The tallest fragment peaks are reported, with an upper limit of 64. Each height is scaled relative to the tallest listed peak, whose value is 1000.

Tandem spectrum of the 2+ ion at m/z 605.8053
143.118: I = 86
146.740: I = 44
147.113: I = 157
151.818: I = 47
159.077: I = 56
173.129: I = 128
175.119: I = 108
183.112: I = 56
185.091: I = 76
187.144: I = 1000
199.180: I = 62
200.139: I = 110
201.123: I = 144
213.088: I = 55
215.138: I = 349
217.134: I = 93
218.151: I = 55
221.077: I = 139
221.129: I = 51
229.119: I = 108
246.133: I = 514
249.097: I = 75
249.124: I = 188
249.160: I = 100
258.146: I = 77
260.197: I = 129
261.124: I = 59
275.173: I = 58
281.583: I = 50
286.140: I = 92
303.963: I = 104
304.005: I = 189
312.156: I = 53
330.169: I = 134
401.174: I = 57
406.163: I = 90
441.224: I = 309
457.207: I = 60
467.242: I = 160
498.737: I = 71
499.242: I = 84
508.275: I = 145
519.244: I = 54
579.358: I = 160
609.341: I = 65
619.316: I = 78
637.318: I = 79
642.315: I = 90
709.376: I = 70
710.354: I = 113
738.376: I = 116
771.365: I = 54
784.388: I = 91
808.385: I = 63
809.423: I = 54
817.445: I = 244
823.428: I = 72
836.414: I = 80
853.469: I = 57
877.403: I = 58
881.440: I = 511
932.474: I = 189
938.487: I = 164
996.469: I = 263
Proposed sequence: TLDPFETM(+15.99)LK
Match probability: 0.99
Mods: oxidation on M8; Calculated mass: 1209.5951 Da; Intensity explained: 46%; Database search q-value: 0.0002; Source protein: Cytochrome P450 20A1 (CYP20A1, Q5E980); Protein positions: 96-105; Organism: Bos taurus; Observed mass: 1209.596 Da; Order not shown by the fragments: T1-L2, T7-M8
What each peak is: 147.113 y1 | 187.144 a2 | 215.138 b2 | 260.197 y2 | 312.156 b3-H2O | 330.169 b3 | 441.224 y7(2+) | 498.737 y8(2+) | 499.242 y8(2+) iso1 | 508.275 y4 | 619.316 y5-H2O | 637.318 y5 | 784.388 y6 | 817.445 y7-CH4SO | 881.440 y7 | 932.474 y8-CH4SO | 996.469 y8

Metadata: The sample derives from Bos taurus. Recorded for this sample: material: hypothalamic arcuate nucleus. Digest: trypsin. Mass spectrometer Q Exactive HF, fragmentation HCD.